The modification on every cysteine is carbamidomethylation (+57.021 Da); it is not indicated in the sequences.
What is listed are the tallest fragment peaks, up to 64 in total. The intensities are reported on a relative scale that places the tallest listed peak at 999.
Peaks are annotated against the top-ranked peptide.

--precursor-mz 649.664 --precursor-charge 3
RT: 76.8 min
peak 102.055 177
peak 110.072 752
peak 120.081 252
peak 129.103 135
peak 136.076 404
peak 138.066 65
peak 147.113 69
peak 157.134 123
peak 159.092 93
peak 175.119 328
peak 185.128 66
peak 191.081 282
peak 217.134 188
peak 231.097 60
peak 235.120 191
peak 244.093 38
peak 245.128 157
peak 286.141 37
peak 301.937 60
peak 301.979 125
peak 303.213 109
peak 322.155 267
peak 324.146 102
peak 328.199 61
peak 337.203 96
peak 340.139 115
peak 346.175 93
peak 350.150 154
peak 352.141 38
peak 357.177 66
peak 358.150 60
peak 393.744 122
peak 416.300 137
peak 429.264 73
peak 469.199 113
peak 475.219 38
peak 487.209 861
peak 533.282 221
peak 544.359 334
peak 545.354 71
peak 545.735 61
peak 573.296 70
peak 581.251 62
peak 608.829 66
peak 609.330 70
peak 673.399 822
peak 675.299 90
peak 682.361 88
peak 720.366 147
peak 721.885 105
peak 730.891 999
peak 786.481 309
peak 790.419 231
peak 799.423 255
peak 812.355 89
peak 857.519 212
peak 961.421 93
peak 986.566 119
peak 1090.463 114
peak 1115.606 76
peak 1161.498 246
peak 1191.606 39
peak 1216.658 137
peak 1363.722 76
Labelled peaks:
y1 +R 175.119
y2 +K 303.213
y3 +I 416.300
y4 +Q 544.359
y5 +E 673.399
y5²⁺ 337.203
y6 +I 786.481
y6²⁺ 393.744
y7 +A 857.519
y7²⁺ 429.264
y8 +E 986.566
y9 +E 1115.606
y10 +T 1216.658
y10²⁺ 608.829
y11 +F 1363.722
y11²⁺ 682.361
y12²⁺ +P 730.891
y13²⁺ +H 799.423
y13³⁺ 533.282
b2 +YW 350.150
b3 +H 487.209
b7 961.421
b8 +E 1090.463
b8²⁺ 545.735
b9 +A 1161.498
b9²⁺ 581.251
y5-H2O²⁺ 328.199
y12-H2O²⁺ 721.885
y13-H2O²⁺ 790.419
b3-H2O 469.199
a2 322.155
AI-CO internal 157.134
AI internal 185.128
PF-CO internal 217.134
TE internal 231.097
HP internal 235.120
PF internal 245.128
WH internal 324.146
PFT internal 346.175
PFTE internal 475.219
PFTEEA internal 675.299
immonium E 102.055
immonium H 110.072
immonium F 120.081
immonium Y 136.076
immonium W 159.092
y10²⁺ iso1 609.330
Match: YWHPFTEEAIEQIKR
P(correct): 0.99
Mods: none | Chemical formula: C91H131N23O25 | Theoretical neutral mass: 1945.9686 Da | Cleavages seen: 13 of 14 | Precursor neutral mass: 1945.970 Da | Residues the ladder does not order: Y1-W2

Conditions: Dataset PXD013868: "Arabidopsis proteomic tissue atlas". Species sampled: Arabidopsis thaliana. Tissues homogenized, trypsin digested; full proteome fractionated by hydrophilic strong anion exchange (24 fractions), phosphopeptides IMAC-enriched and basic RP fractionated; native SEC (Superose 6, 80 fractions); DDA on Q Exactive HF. Recorded for this sample: strain: Columbia-0; genotype: wild type. Digestion: trypsin. Instrument and fragmentation method: Q Exactive HF, HCD.